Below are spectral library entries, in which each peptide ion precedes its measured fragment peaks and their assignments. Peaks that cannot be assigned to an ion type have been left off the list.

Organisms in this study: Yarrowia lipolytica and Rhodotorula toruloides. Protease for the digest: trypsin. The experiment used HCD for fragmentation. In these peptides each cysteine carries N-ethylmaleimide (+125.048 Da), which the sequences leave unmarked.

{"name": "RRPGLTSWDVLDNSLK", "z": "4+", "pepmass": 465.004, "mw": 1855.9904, "peaks": [[147.11,1.34,"y1"],[159.09,2.49,"immonium W"],[260.20,1.41,"y2"],[299.10,1.63,"int. DNS-H2O"],[317.11,1.27,"int. DNS"],[341.21,1.02,"b6^2"],[345.19,2.58,"y6^2"],[347.23,1.36,"y3"],[375.72,1.21,"b7-H2O^2"],[384.73,4.95,"b7^2"],[430.19,1.17,"int. LDNS"],[461.27,4.10,"y4"],[477.77,5.87,"b8^2"],[526.77,1.73,"b9-NH3^2"],[535.28,100.00,"b9^2"],[575.81,1.33,"b10-H2O^2"],[576.30,19.86,"y5"],[584.81,15.80,"b10^2"],[689.38,23.93,"y6"],[788.45,3.20,"y7"],[903.47,1.15,"y8"]]}
Conf.: 0.99

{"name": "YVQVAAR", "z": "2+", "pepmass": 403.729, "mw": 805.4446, "peaks": [[136.07,65.48,"immonium Y"],[158.09,2.59,"y1-NH3"],[175.12,11.00,"y1"],[200.14,3.19,"int. VQ-CO"],[228.13,5.16,"int. VQ"],[229.13,2.82,"y2-NH3"],[235.14,72.80,"a2"],[246.16,4.05,"y2"],[263.14,8.92,"b2"],[272.66,1.03,"y5^2"],[299.17,1.55,"int. QVA"],[300.17,3.84,"y3-NH3"],[317.19,18.13,"y3"],[322.20,1.09,"y6^2"],[391.20,4.49,"b3"],[399.23,1.11,"y4-NH3"],[416.26,30.47,"y4"],[527.29,16.28,"y5-NH3"],[544.32,100.00,"y5"],[643.39,17.46,"y6"]]}
Conf.: 0.99

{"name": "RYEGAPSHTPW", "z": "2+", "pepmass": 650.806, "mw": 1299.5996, "peaks": [[110.07,8.76,"immonium H"],[159.09,1.03,"immonium W"],[171.11,1.29,"int. TP-CO"],[199.11,1.76,"int. TP"],[205.10,7.46,"y1"],[239.11,1.18,"int. HT"],[302.15,100.00,"y2"],[403.20,8.26,"y3"],[440.71,4.59,"b8-H2O^2"],[449.21,3.13,"b3"],[449.71,10.52,"b8^2"],[491.23,4.19,"y9^2"],[500.24,20.64,"b9^2"],[506.23,1.46,"b4"],[522.25,2.35,"y4-H2O"],[539.76,3.68,"b10-H2O^2"],[548.76,5.03,"b10^2"],[577.27,6.97,"b5"],[641.80,70.90,"prec-H2O^2"],[674.32,1.15,"b6"],[706.33,1.46,"y6-H2O"],[724.34,1.12,"y6"],[733.36,2.82,"a7"],[743.35,2.89,"b7-H2O"],[761.36,12.43,"b7"],[870.42,5.40,"a8"],[898.42,13.20,"b8"],[971.47,17.64,"a9"],[999.46,48.49,"b9"]]}
Conf.: 0.99

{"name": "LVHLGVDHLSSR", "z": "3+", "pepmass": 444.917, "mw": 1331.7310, "peaks": [[110.07,33.76,"immonium H"],[175.12,4.12,"y1"],[185.16,24.21,"a2"],[213.16,5.25,"b2"],[223.15,13.45,"int. HL-CO"],[237.13,6.03,"int. VH"],[251.15,19.58,"int. HL"],[262.15,1.89,"y2"],[300.17,12.22,"y5^2"],[332.21,3.25,"b3-H2O"],[348.67,1.67,"y6-H2O^2"],[349.18,30.88,"y3"],[350.22,18.35,"b3"],[357.68,6.26,"y6^2"],[374.20,100.00,"y10^3"],[407.22,20.39,"y11^3"],[409.18,1.70,"int. GVDH"],[426.72,3.47,"y8-H2O^2"],[435.72,35.89,"y8^2"],[436.24,6.71,"b8^2"],[438.91,4.89,"prec-H2O^3"],[462.27,27.25,"y4"],[463.30,2.85,"b4"],[483.26,5.95,"y9-H2O^2"],[492.27,42.63,"y9^2"],[520.32,1.80,"b5"],[551.79,6.09,"y10-H2O^2"],[552.28,1.33,"y10-NH3^2"],[560.80,48.56,"y10^2"],[599.32,12.48,"y5"],[610.33,5.70,"y11^2"],[619.39,1.47,"b6"],[714.35,9.96,"y6"],[734.42,8.15,"b7"],[813.42,2.53,"y7"],[852.43,2.35,"y8-H2O"],[870.44,26.88,"y8"],[983.53,9.80,"y9"]]}
Conf.: 0.99